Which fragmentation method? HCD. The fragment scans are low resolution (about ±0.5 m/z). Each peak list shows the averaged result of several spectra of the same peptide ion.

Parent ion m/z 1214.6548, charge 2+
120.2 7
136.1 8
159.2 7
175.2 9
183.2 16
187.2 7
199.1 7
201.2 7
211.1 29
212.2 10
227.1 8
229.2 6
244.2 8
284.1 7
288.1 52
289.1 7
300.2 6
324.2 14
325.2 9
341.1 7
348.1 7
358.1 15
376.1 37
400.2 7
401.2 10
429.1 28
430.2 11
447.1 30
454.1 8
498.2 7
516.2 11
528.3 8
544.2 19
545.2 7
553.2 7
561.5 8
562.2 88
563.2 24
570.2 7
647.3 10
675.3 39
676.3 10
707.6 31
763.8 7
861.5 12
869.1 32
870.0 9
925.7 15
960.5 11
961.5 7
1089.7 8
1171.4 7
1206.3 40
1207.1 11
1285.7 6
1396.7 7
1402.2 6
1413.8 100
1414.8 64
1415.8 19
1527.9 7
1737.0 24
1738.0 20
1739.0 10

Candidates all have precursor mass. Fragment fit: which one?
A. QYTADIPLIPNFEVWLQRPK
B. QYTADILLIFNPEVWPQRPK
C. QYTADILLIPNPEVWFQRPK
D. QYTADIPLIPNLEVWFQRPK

Option: D; peptide: QYTADIPLIPNLEVWFQRPK.

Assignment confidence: very high, 99%
Explained peaks:
244.2 y2
400.2 y3
528.3 y4
675.3 y5
861.5 y6
960.5 y7
1089.7 y8
1413.8 y11
707.6 y11^2
763.8 y12^2
1737.0 y14
869.1 y14^2
925.7 y15^2
227.1 y2-17
1396.7 y11-17
376.1 b3-17
447.1 b4-17
562.2 b5-17
120.2 Imm-F
136.1 Imm-Y
159.2 Imm-W
563.2 b5-17+i
676.3 y5+i
961.5 y7+i
1414.8 y11+i
1738.0 y14+i